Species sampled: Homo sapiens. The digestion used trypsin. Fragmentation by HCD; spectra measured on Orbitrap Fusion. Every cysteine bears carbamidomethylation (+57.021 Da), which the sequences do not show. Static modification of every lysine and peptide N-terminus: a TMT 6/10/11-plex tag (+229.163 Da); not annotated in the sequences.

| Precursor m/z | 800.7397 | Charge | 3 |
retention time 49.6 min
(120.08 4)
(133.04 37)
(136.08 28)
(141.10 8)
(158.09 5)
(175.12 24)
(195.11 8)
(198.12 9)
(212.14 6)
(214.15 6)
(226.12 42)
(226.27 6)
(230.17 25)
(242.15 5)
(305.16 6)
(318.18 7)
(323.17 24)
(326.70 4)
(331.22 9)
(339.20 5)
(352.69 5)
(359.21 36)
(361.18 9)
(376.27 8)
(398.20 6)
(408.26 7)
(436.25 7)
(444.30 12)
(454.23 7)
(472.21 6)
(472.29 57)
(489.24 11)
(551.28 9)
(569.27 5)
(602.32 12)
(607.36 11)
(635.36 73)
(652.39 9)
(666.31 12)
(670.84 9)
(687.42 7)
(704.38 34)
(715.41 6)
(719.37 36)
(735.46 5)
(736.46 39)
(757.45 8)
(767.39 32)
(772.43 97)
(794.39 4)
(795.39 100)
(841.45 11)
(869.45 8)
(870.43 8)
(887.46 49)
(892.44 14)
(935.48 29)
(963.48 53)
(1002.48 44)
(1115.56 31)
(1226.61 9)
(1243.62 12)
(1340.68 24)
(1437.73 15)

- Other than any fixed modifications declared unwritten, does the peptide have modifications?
  Yes (deamidation on N12).

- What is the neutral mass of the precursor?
  2399.197 Da, i.e. (m/z − 1.00728) × 3.

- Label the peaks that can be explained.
  133.04: immonium C(cam)
136.08: immonium Y
158.09: y1-NH3
175.12: y1
195.11: int. PP
198.12: int. PQ-CO
214.15: int. QI-CO
226.12: int. PQ
230.17: intact tag
242.15: int. QI
323.17: int. PPQ
331.22: a1
339.20: int. PQI
359.21: b1
361.18: y3
436.25: int. PPQI
444.30: a2
454.23: int. PQID
472.21: y4-NH3
472.29: b2
489.24: y4
551.28: int. PPQID
602.32: y5
607.36: a3
635.36: b3
666.31: int. PPQIDN[Deamidated]
670.84: y12++
715.41: y6
719.37: y13++
767.39: a4
772.43: y7
795.39: b4
869.45: y8-H2O
870.43: y8-NH3
887.46: y8
892.44: b5
935.48: a6
963.48: b6
1002.48: y9
1115.56: y10
1226.61: y11-NH3
1243.62: y11
1340.68: y12
1437.73: y13

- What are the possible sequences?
  EIYCPAPPQIDN[Deamidated]GIIQGER
Probability correct: 99%
Next best: none close

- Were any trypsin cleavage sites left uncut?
  No missed cleavages.